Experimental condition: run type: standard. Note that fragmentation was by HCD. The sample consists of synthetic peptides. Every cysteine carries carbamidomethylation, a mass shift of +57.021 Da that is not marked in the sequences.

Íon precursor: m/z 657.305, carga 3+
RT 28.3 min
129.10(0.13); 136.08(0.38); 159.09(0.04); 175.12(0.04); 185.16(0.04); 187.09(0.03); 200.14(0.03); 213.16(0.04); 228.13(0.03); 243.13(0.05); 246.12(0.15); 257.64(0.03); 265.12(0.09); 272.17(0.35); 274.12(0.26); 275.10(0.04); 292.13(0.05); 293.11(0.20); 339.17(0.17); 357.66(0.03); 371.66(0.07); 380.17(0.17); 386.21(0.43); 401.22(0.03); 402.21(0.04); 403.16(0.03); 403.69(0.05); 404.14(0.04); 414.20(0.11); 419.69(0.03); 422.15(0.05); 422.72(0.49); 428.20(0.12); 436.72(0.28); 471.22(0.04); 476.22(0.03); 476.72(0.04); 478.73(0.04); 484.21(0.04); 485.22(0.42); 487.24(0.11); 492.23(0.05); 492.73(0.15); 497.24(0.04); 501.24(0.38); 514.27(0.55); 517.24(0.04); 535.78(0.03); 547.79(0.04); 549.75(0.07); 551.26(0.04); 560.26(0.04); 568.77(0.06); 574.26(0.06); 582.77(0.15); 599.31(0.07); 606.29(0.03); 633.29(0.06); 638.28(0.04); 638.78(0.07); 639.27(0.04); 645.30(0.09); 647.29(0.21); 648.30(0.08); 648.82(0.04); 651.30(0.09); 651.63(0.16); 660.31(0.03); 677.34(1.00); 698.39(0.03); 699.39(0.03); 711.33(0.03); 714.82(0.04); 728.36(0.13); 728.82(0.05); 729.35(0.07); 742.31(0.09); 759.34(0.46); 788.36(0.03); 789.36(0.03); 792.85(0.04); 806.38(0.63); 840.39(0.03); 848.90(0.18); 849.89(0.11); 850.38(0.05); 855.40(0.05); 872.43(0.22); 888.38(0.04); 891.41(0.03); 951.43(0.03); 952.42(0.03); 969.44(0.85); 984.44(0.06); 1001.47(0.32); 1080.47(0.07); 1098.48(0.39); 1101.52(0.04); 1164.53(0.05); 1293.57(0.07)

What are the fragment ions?
y1 +R = 175.12, y2 +P = 272.17, y3 +N = 386.21, y4 +Q = 514.27, y4(2+) = 257.64, y5 +Y = 677.34, y5(2+) = 339.17, y6 +E = 806.38, y6(2+) = 403.69, y7 +Y = 969.44, y7(2+) = 485.22, y8 +E = 1098.48, y8(2+) = 549.75, y9(2+) +I = 606.29, y13(2+) = 848.90, b2 +SW = 274.12, b3 +K = 402.21, b4 +D = 517.24, b5 +Q = 645.30, b6 +N = 759.34, b6(2+) = 380.17, b7 +I = 872.43, b7(2+) = 436.72, b8 +E = 1001.47, b8(2+) = 501.24, b9 +Y = 1164.53, b9(2+) = 582.77, b10 +E = 1293.57, b10(2+) = 647.29, b11(2+) +Y = 728.82, b12(2+) +Q = 792.85, y4-NH3 = 497.24, y5-NH3 = 660.31, y6-H2O = 788.36, y6-NH3 = 789.36, y7-H2O = 951.43, y7-NH3 = 952.42, y7-H2O(2+) = 476.22, y7-NH3(2+) = 476.72, y8-H2O = 1080.47, y13-NH3(2+) = 840.39, b6-NH3 = 742.31, b6-NH3(2+) = 371.66, b7-NH3 = 855.40, b7-NH3(2+) = 428.20, b8-NH3 = 984.44, b8-H2O(2+) = 492.23, b8-NH3(2+) = 492.73, b9-NH3(2+) = 574.26, b10-H2O(2+) = 638.28, b10-NH3(2+) = 638.78, a2 = 246.12, precursor-H2O(3+) = 651.30, precursor-NH3(3+) = 651.63, internal-NI-CO = 200.14, internal-NI = 228.13, internal-IE = 243.13, internal-EY-CO = 265.12, internal-EY-H2O = 275.10, internal-YQ = 292.13, internal-EY = 293.11, internal-EYE-H2O = 404.14, internal-EYE = 422.15, internal-DQNI = 471.22, Imm-Y = 136.08, Imm-W = 159.09

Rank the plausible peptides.
SWKDQNIEYEYQNPR (0.99)

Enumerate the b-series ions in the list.
b2, b3, b4, b5, b6, b7, b8, b9, b10, b11 and b12.